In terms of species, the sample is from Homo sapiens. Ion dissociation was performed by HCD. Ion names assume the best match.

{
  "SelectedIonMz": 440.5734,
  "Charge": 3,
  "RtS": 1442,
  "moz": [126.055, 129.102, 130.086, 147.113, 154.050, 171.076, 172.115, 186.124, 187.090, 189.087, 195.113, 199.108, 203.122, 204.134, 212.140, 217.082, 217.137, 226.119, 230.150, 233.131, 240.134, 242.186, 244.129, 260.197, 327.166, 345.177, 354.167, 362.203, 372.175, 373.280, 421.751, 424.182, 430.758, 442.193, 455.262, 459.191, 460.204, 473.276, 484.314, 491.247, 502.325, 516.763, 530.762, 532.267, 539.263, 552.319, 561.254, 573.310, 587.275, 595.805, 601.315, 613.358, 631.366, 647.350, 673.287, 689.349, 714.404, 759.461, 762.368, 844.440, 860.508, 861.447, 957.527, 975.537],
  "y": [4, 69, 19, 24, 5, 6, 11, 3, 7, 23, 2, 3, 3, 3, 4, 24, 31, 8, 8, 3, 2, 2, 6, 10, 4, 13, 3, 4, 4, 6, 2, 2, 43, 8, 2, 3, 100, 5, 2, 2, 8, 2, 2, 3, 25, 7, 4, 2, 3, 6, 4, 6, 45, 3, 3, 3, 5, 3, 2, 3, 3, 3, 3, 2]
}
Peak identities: 147.113 = y1 +K | 260.197 = y2 +L | 373.280 = y3 +I | 502.325 = y4 +E | 631.366 = y5 +E | 759.461 = y6 +K | 860.508 = y7 +T | 430.758 = y7++ | 975.537 = y8 +D | 552.319 = y9++ +K | 217.082 = b2 +SE | 345.177 = b3 +K | 460.204 = b4 +D | 561.254 = b5 +T | 689.349 = b6 +K | 530.762 = b9++ +EEI | 129.102 = y1-H2O | 130.086 = y1-NH3 | 242.186 = y2-H2O | 484.314 = y4-H2O | 613.358 = y5-H2O | 421.751 = y7-H2O++ | 957.527 = y8-H2O | 327.166 = b3-H2O | 442.193 = b4-H2O | 189.087 = a2 | 212.140 = internal TK-H2O | 230.150 = internal TK | 244.129 = internal KD | 354.167 = internal EEI-H2O | 372.175 = internal EEI
Top candidate: SEKDTKEEILK
Confidence in the match: 99%
Mods: none; Chemical formula: C56H98N14O22; Matched intensity: 73%; Neutral mass: 1318.698 Da; Residues the ladder does not order: S1-E2